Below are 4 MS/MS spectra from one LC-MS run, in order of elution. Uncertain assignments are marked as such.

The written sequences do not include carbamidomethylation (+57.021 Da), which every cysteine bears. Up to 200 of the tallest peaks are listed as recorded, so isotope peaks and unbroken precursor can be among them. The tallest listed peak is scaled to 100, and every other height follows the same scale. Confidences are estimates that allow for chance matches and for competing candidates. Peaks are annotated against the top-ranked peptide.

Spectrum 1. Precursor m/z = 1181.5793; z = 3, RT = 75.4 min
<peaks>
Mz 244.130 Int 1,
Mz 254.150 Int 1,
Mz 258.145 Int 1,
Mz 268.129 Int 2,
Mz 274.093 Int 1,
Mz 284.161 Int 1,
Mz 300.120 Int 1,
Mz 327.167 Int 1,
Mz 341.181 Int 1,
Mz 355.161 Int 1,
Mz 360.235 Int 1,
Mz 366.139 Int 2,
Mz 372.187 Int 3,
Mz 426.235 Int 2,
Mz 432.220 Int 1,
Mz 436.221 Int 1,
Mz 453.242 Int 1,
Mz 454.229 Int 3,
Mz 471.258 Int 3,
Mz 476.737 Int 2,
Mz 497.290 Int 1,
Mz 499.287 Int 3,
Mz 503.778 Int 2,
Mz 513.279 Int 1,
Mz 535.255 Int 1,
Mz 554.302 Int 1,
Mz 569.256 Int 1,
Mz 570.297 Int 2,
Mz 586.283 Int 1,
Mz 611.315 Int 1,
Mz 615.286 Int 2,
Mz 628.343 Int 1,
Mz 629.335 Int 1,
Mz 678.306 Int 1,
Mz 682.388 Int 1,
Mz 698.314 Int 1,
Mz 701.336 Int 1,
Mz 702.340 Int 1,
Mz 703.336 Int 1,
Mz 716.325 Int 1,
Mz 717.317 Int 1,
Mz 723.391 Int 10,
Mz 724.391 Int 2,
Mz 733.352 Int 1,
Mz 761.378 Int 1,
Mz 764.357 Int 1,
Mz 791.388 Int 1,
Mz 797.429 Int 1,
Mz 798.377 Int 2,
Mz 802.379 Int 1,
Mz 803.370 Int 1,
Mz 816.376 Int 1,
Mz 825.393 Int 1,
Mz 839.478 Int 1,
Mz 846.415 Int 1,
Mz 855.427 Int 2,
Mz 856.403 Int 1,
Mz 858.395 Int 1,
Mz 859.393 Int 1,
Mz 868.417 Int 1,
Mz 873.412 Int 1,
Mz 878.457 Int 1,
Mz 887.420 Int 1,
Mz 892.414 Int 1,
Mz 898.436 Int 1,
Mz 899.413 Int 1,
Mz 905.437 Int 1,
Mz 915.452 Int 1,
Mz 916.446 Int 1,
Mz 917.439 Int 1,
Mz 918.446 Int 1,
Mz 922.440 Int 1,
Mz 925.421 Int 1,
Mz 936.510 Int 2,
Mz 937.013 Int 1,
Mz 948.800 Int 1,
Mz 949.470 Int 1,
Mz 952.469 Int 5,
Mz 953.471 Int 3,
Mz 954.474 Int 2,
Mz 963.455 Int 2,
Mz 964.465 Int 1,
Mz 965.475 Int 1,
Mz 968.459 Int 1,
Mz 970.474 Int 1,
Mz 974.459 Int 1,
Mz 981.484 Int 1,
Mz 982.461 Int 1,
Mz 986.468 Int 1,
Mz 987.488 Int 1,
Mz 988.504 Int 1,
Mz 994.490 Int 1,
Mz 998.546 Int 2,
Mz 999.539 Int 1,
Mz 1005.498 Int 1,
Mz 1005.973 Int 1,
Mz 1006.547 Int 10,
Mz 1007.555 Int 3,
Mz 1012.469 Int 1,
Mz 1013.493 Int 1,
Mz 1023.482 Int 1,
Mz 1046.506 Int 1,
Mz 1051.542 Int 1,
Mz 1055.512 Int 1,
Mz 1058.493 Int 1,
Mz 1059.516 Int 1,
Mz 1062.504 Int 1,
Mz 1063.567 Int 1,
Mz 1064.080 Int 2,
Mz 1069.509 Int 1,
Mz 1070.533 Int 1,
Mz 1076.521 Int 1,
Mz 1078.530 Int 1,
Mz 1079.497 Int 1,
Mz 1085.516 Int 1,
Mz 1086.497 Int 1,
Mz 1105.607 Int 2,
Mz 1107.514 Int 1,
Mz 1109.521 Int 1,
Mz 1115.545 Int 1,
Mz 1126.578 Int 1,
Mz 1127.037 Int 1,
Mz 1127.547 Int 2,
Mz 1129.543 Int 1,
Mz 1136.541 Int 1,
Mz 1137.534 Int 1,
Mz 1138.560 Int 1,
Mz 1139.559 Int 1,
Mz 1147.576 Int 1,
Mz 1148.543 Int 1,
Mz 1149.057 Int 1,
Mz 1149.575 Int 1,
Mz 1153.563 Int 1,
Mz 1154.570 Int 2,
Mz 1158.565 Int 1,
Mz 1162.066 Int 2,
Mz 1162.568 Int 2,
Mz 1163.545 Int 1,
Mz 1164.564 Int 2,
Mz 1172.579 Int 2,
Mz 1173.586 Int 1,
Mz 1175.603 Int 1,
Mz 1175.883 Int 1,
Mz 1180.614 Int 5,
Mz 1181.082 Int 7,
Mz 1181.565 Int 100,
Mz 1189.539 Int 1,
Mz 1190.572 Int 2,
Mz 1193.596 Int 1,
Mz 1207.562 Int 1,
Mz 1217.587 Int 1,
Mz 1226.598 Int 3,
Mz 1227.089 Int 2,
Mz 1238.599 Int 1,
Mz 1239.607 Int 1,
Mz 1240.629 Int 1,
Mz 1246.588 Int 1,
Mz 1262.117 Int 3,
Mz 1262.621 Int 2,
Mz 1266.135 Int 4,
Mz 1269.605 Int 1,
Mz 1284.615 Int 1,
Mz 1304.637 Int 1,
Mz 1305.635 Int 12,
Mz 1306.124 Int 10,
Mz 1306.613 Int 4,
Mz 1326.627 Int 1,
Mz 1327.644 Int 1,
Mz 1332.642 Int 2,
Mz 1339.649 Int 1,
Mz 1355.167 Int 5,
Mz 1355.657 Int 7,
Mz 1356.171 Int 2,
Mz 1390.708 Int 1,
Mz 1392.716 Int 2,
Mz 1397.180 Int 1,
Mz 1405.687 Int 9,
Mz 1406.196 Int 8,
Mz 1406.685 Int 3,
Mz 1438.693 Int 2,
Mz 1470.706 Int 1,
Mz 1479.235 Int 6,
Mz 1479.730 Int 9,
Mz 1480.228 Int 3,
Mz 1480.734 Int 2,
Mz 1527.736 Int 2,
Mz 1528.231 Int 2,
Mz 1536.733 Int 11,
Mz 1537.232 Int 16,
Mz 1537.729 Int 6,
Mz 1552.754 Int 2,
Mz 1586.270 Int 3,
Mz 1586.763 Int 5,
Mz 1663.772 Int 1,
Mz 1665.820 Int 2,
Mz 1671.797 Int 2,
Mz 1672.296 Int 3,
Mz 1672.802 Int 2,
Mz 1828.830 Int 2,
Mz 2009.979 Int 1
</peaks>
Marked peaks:
258.145: b3
284.161: VPS internal
355.161: b4-NH3
360.235: y3
372.187: b4
453.242: b5-H2O
454.229: b5-NH3
471.258: b5
497.290: y4
503.778: y9++
569.256: b6-NH3
586.283: b6
716.325: b7-NH3
723.391: y6
724.391: y6 M+1
733.352: b7
816.376: b8-H2O
915.452: b9-H2O
1005.498: y18++
1006.547: y9
1007.555: y9 M+1
1105.607: y10
1153.563: y21-NH3++
1162.066: y21++
1162.568: y21++ M+1
1175.883: parent-NH3+++
1217.587: y22-H2O++
1226.598: y22++
1262.117: y23++
1262.621: y23++ M+1
1305.635: y24++
1355.167: y25++
1355.657: y25++ M+1
1392.716: y13
1397.180: y26-NH3++
1405.687: y26++
1406.196: y26++ M+1
1470.706: y27-NH3++
1479.235: y27++
1479.730: y27++ M+1
1480.228: y27++ M+2
1480.734: y27++ M+3
1527.736: y28-H2O++
1528.231: y28-H2O++ M+1
1536.733: y28++
1537.232: y28++ M+1
1537.729: y28++ M+2
1552.754: y14
1586.270: y29++
1586.763: y29++ M+1
1665.820: y15
1671.797: y31++
1672.296: y31++ M+1
1672.802: y31++ M+2
2009.979: y18
Proposed peptide: SLGNVN[Deamidated]FTVSAEALESQELCGTEVPSVPEHGRK (0.99)
Precursor mass error: +4.7 ppm
Matched intensity: 41%
Species: Homo sapiens
Precursor neutral mass: 3541.716 Da

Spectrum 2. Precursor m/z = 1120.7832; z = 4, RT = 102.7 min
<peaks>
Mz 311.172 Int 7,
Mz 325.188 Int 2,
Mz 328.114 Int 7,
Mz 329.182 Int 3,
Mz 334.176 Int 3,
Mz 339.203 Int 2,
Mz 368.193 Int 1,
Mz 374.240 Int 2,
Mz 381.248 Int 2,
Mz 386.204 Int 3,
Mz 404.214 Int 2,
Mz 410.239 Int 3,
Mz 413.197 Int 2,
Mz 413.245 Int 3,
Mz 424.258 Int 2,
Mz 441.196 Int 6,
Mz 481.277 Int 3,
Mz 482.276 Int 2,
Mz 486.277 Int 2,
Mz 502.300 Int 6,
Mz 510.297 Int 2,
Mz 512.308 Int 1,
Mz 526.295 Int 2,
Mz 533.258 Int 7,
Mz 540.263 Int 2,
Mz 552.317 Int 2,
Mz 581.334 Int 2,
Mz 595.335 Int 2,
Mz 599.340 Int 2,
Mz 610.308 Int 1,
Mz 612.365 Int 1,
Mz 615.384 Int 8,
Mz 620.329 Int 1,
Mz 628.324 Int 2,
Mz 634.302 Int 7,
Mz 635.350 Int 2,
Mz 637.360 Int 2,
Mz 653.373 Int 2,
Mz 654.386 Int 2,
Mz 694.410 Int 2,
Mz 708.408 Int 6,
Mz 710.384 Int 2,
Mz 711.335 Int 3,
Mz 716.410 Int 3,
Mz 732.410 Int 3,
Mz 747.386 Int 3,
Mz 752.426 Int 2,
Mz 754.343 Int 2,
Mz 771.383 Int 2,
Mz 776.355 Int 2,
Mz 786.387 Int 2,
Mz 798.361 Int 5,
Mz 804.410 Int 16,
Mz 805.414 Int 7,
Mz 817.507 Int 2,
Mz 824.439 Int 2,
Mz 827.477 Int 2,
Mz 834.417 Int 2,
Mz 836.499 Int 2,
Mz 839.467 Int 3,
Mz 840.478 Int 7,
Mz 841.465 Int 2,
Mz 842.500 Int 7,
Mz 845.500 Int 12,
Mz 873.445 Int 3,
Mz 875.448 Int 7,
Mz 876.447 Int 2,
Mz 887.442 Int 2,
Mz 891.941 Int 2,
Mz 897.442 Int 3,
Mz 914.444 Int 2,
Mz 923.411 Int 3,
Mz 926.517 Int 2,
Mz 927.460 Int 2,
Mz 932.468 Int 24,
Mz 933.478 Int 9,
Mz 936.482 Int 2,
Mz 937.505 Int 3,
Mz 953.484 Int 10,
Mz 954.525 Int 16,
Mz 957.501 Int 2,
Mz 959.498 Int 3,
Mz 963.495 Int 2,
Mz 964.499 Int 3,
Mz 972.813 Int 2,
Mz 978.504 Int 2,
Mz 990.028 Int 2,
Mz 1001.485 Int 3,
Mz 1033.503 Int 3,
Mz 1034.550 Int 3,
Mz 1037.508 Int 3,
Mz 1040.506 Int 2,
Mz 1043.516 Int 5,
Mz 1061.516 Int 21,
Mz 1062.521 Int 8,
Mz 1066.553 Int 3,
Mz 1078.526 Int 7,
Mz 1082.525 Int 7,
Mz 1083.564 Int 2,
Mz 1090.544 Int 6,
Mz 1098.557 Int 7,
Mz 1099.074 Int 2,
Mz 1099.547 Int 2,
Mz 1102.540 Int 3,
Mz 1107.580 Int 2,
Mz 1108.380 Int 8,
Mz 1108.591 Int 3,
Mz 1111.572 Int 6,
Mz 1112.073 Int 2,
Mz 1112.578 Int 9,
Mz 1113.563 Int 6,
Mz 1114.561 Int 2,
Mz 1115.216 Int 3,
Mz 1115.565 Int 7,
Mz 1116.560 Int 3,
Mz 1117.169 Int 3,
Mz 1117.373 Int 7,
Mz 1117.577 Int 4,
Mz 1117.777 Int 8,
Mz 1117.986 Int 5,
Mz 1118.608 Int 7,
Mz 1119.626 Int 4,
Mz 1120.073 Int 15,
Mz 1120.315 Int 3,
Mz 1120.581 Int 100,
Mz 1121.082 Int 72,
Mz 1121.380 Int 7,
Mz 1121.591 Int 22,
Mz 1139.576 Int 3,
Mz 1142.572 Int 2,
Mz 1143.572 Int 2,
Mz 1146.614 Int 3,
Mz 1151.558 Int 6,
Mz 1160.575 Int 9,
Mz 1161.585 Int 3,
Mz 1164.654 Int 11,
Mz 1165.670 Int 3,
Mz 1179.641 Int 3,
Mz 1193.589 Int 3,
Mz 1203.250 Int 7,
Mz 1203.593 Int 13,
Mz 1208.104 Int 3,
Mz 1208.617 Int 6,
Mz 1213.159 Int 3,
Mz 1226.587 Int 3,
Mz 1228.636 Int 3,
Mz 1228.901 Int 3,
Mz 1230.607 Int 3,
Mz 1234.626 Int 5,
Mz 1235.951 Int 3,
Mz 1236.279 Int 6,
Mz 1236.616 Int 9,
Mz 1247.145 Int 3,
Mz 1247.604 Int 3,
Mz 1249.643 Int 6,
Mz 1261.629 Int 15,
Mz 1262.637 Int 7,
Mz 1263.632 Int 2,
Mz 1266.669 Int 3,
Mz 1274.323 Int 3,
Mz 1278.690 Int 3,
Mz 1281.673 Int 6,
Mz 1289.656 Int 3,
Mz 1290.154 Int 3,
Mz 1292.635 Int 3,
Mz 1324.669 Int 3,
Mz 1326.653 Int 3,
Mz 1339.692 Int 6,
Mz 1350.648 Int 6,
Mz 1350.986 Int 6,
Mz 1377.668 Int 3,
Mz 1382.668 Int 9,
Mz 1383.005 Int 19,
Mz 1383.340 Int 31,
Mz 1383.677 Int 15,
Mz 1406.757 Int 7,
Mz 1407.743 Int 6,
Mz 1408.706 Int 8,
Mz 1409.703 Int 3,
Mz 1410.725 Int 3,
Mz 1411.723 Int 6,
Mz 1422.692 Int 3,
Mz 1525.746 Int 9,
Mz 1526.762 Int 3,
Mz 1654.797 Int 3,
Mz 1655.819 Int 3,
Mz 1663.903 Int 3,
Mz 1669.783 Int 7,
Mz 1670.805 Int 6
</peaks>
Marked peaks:
334.176: b3
374.240: y3
413.245: y7-NH3++
486.277: y8++
502.300: y4
615.384: y5
842.500: y7
873.445: b8
891.941: y14++
954.525: y8-NH3
1078.526: y17-NH3++
1118.608: y9
1142.572: y18-H2O++
1151.558: y18++
1203.250: y29+++
1203.593: y29+++ M+1
1208.104: y19++
1208.617: y19++ M+1
1281.673: y10
1289.656: y20++
1290.154: y20++ M+1
1350.648: y33+++
1350.986: y33+++ M+1
1410.725: y11
1525.746: y12
1526.762: y12 M+1
1654.797: y13
Proposed peptide: IGYPDDIVSNDNKLNN[Deamidated]EYLELNYKEDEYFENIIQNLK (0.20); else IGYPDDIVSNDN[Deamidated]KLNNEYLELNYKEDEYFENIIQNLK (0.20); else IGYPDDIVSN[Deamidated]DNKLNNEYLELNYKEDEYFENIIQNLK (0.20); else IGYPDDIVSNDNKLN[Deamidated]NEYLELNYKEDEYFENIIQNLK (0.20)
Precursor neutral mass: 4479.104 Da

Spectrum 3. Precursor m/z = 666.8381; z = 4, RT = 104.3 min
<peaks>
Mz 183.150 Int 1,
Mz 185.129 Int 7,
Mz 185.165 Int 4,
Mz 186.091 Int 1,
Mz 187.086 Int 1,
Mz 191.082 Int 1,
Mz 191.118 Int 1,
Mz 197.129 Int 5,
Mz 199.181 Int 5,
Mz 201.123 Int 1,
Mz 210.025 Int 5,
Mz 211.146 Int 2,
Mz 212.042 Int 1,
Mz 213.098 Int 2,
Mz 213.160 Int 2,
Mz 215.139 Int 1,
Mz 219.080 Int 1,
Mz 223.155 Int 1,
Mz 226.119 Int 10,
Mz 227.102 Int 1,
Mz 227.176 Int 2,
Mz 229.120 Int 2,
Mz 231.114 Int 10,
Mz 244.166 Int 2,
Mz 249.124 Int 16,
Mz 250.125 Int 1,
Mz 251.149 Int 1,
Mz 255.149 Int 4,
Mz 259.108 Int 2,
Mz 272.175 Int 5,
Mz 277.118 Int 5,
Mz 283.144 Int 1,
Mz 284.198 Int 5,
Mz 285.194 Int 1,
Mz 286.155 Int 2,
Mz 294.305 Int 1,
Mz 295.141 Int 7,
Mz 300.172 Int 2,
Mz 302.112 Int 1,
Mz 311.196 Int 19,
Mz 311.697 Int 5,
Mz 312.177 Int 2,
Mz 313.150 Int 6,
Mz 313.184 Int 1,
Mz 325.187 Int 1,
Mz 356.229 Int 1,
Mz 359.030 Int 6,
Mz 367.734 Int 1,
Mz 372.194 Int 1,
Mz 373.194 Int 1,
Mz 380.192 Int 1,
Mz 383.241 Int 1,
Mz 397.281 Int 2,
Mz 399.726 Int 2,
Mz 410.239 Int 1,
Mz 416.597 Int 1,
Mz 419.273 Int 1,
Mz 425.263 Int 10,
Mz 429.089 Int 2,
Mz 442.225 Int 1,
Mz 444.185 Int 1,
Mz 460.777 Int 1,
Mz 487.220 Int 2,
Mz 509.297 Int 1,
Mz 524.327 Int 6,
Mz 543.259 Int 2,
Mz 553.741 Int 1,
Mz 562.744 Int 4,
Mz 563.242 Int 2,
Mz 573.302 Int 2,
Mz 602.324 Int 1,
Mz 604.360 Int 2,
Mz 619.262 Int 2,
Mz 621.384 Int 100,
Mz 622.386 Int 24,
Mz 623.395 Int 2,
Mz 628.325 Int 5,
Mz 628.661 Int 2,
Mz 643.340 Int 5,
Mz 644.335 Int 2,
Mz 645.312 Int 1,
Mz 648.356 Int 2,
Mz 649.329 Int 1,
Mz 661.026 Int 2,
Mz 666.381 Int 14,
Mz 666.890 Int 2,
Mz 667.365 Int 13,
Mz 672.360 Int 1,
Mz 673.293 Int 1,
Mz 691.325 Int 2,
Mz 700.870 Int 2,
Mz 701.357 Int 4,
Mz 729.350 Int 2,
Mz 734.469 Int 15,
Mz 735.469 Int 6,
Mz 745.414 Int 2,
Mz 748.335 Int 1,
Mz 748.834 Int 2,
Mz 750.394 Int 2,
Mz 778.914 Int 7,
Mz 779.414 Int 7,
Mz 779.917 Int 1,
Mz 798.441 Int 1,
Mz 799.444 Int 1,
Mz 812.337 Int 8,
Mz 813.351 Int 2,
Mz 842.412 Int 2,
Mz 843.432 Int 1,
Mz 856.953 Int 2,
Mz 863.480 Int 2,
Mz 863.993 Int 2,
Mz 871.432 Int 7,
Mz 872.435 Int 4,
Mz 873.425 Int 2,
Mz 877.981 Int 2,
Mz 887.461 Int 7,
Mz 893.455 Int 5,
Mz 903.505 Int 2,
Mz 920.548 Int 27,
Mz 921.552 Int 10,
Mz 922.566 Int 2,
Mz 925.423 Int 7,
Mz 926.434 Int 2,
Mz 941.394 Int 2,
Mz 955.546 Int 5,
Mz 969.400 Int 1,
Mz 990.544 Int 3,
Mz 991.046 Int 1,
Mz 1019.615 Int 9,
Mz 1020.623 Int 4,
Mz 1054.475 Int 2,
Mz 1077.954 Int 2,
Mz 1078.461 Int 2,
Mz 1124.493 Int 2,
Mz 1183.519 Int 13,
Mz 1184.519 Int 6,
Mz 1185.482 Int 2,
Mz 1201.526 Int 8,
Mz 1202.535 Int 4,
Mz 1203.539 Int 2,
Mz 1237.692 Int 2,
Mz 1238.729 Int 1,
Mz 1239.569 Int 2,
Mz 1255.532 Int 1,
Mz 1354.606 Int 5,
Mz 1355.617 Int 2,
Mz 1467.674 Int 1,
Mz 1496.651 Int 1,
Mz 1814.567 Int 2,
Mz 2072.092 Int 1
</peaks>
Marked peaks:
183.150: LP-CO internal
185.165: VL-CO internal
197.129: PV internal
201.123: ID-CO internal
211.146: LP internal
213.160: VL internal
219.080: SM internal
223.155: HL-CO internal
226.119: PQ internal
227.102: EP internal
229.120: ID internal
249.124: a2
250.125: a2 M+1
251.149: HL internal
259.108: b2-H2O
272.175: WL-CO internal
277.118: b2
286.155: VW internal
295.141: PQS-H2O internal
300.172: WL internal
302.112: DW internal
311.196: y5++
311.697: y5++ M+1
312.177: y2
313.150: PQS internal
367.734: y6++
372.194: b3-H2O
380.192: HLE internal
425.263: y3
460.777: y7++
487.220: b4-H2O
524.327: y4
543.259: PQSMV internal
604.360: y5-NH3
621.384: y5
622.386: y5 M+1
623.395: y5 M+2
673.293: b5-H2O
734.469: y6
735.469: y6 M+1
748.335: b12-H2O++
748.834: b12-NH3++
920.548: y7
921.552: y7 M+1
941.394: b7-H2O
1019.615: y8
1020.623: y8 M+1
1054.475: b8-H2O
1183.519: b9-H2O
1184.519: b9-H2O M+1
1201.526: b9
1202.535: b9 M+1
1203.539: b9 M+2
1237.692: y10
1496.651: b12-NH3
Proposed peptide: EFIDWMHLEPQSMVWLPVLHR isolated at M+1 (0.90)
Matched intensity: 59%
Species: Homo sapiens
Precursor neutral mass: 2663.323 Da (M+1 peak)

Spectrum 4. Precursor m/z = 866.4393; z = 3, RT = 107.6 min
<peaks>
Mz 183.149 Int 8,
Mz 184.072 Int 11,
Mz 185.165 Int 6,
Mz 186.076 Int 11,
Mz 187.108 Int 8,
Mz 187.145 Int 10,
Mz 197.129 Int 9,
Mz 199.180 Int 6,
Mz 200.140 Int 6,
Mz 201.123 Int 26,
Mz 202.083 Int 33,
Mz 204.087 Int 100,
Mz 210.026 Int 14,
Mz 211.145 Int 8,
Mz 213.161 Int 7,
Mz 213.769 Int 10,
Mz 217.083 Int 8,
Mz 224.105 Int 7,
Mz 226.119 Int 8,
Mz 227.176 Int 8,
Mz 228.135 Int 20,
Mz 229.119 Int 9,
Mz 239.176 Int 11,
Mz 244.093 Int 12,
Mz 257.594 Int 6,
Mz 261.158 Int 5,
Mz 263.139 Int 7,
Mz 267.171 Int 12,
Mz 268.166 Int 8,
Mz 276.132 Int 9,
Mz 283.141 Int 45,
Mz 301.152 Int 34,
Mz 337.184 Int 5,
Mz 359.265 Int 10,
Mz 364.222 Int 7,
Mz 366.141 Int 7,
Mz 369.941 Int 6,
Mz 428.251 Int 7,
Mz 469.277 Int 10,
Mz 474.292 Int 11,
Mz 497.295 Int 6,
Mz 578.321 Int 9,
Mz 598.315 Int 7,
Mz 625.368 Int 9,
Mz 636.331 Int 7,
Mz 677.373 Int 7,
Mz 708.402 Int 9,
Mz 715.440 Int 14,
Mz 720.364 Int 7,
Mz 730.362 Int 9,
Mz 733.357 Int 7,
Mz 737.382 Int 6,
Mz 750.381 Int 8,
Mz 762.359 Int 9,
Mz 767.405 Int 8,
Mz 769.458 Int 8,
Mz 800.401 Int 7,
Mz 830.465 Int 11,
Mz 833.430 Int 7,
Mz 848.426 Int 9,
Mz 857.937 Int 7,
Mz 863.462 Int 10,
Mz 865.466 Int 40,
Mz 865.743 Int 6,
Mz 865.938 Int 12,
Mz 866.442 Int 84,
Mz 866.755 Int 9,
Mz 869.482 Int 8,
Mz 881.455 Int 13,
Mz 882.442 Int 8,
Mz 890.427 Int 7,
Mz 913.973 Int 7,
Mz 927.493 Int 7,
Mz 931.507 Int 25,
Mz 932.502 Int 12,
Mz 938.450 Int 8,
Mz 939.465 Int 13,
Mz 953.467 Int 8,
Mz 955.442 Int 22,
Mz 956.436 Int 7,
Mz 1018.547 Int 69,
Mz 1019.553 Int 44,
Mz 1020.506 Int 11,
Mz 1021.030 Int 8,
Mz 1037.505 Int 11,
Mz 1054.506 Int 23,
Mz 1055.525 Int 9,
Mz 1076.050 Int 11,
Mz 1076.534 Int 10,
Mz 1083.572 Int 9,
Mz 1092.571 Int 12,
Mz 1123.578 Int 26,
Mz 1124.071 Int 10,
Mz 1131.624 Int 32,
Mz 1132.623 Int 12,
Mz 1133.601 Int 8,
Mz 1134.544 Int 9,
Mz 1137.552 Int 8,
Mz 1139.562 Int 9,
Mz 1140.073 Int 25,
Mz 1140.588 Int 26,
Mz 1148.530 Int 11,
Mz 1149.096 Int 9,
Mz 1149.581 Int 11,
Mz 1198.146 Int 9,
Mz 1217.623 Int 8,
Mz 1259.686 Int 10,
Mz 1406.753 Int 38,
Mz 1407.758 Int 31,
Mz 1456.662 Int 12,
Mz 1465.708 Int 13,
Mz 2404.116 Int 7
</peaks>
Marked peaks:
184.072: b2-H2O
202.083: b2
283.141: b3-H2O
301.152: b3
359.265: y3
474.292: y4
715.440: y6
733.357: b12++
830.465: y7
931.507: y8
932.502: y8 M+1
1018.547: y9
1019.553: y9 M+1
1076.050: y18-NH3++
1131.624: y10
1132.623: y10 M+1
1139.562: y19-H2O++
1140.073: y19-NH3++
1259.686: y11
1406.753: y12
1407.758: y12 M+1
1465.708: b12
Proposed peptide: NSVQQFYSHVFQISTDLQDLVK isolated at M+1 (0.90)
Matched intensity: 32%
Species: Homo sapiens
Precursor neutral mass: 2596.296 Da (M+1 peak)

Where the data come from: organism=Homo sapiens. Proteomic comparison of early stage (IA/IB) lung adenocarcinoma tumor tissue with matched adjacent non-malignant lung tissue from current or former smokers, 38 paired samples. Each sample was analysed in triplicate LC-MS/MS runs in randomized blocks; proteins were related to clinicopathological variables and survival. Proteolysis: trypsin. Spectra were acquired by HCD fragmentation.